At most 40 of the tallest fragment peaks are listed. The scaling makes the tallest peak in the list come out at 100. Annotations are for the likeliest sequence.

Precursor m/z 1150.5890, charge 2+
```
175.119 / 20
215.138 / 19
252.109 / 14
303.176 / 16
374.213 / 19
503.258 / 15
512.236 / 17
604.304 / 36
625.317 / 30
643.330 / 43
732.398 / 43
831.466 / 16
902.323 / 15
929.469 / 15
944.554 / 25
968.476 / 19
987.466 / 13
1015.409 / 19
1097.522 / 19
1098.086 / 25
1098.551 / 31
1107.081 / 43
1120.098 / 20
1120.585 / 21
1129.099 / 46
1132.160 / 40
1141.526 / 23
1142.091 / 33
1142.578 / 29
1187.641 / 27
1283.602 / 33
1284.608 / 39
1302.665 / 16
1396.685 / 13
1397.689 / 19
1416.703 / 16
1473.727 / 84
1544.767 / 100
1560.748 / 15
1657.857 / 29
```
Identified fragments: 175.119 [y1]; 215.138 [b2]; 303.176 [y2]; 374.213 [y3]; 503.258 [y4]; 604.304 [y5]; 625.317 [b6-H2O]; 643.330 [b6]; 732.398 [y6]; 831.466 [y7]; 929.469 [y17²⁺]; 944.554 [y8]; 1187.641 [y10]; 1302.665 [y11]; 1416.703 [y12]; 1473.727 [y13]; 1544.767 [y14]; 1657.857 [y15]
Possible sequences: {"TLIDEAIAGNDQDLVKTEAQR": "99%"}
PTMs: none
Formula: C96H162N28O37
Calculated monoisotopic mass: 2299.1656 Da
Mass error: -0.9 ppm
Share of listed intensity explained: 51%
Backbone bonds with an ion: 16 of 20
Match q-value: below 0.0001
Organism: Nasonia vitripennis

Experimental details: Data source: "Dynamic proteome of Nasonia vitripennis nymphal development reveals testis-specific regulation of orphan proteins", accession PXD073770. The biological source of the sample is Nasonia vitripennis. Proteomic profiling of heads, legs and testes of Nasonia vitripennis males across four successive pupal stages (white, red-eyed white, bicolor, black nymph), with a focus on testis differentiation. Each tissue and stage was sampled as three independent pools of 64 wasps. Digestion of the proteins employed trypsin. The measurements were made on Q Exactive HF.